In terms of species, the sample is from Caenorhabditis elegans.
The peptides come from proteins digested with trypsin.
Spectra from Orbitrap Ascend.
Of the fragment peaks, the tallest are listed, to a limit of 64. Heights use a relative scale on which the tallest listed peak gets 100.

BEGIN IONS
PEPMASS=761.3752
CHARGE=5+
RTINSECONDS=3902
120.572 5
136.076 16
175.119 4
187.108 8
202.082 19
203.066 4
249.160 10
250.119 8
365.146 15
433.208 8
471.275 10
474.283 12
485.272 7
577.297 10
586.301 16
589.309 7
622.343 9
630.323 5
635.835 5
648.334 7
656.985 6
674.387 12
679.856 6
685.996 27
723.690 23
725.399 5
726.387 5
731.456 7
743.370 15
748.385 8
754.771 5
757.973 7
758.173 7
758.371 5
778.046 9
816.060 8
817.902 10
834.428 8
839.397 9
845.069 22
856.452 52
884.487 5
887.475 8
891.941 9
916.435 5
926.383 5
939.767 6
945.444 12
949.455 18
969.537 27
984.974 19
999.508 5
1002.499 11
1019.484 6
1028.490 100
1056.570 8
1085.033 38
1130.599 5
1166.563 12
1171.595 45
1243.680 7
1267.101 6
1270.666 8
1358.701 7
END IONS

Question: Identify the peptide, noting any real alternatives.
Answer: ATDLRADLLSDVSNYISADDTAHDLKDANIDWLR, probability 99%

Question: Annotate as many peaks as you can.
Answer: 175.119 [y1], 474.283 [y3], 589.309 [y4], 887.475 [y7], 1002.499 [y8], 1130.599 [y9], 1243.680 [y10], 622.343 [y10++], 1358.701 [y11], 679.856 [y11++], 748.385 [y12++], 834.428 [y14++], 891.941 [y15++], 949.455 [y16++], 984.974 [y17++], 656.985 [y17+++], 1028.490 [y18++], 685.996 [y18+++], 1085.033 [y19++], 723.690 [y19+++], 1166.563 [y20++], 778.046 [y20+++], 816.060 [y21+++], 1267.101 [y22++], 845.069 [y22+++], 916.435 [y24+++], 945.444 [y25+++], 743.370 [b7], 856.452 [b8], 969.537 [b9], 485.272 [b9++], 1056.570 [b10], 1171.595 [b11], 586.301 [b11++], 1270.666 [b12], 635.835 [b12++], 817.902 [b15++], 1019.484 [y18-H2O++], 577.297 [b11-H2O++], 757.973 [prec-NH3^5], 187.108 [internal-VS], 202.082 [internal-SN], 203.066 [internal-SD], 365.146 [internal-SNY], 136.076 [imm. Y], 758.173 [prec-NH3^5 iso1], 758.371 [prec-NH3^5 iso2]

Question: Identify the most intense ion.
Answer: For m/z 1028.490, the assignment is y18++: the last 18 residues (SADDTAHDLKDANIDWLR), charge 2+.

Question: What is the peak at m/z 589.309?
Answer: At m/z 589.309: y4, corresponding to the last 4 residues (DWLR), charge 1+.